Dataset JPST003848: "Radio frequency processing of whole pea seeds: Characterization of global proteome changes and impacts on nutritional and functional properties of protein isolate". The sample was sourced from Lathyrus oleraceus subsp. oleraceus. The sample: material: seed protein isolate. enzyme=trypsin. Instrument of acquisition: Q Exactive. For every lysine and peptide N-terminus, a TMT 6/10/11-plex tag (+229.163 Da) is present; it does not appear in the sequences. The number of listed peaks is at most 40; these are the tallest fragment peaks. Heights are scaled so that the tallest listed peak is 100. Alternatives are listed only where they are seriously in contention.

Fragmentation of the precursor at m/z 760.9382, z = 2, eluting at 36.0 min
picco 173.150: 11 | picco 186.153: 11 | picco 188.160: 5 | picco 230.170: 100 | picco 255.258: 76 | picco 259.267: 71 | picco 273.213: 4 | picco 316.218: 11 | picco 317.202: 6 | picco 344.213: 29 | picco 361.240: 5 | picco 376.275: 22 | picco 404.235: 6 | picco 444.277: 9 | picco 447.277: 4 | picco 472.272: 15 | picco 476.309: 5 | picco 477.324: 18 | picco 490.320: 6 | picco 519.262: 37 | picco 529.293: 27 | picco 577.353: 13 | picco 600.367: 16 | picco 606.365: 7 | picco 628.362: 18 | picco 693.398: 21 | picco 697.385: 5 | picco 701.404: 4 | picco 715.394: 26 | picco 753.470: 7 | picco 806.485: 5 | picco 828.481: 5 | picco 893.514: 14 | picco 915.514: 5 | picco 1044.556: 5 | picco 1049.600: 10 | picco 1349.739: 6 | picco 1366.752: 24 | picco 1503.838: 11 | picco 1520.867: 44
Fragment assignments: y1 at 376.275; y2 at 477.324; y3 at 606.365; y4 at 693.398; y5 at 806.485; y6 at 893.514; y8 at 1049.600; b1 at 344.213; b2 at 472.272; b3 at 529.293; b4 at 628.362; b5 at 715.394; b6 at 828.481; b7 at 915.514; b8 at 1044.556; b5-18 at 697.385; a1 at 316.218; a2 at 444.277; a4 at 600.367; precursor at 1520.867; intact tag at 230.170
Candidate: NQGVSISETK 0.99
Molecular formula: C59[13C]8H115N15[15N]2O22 | Intensity explained: 57% | Organism: Pisum sativum | Measured neutral mass: 1519.862 Da | Residues the ladder does not order: none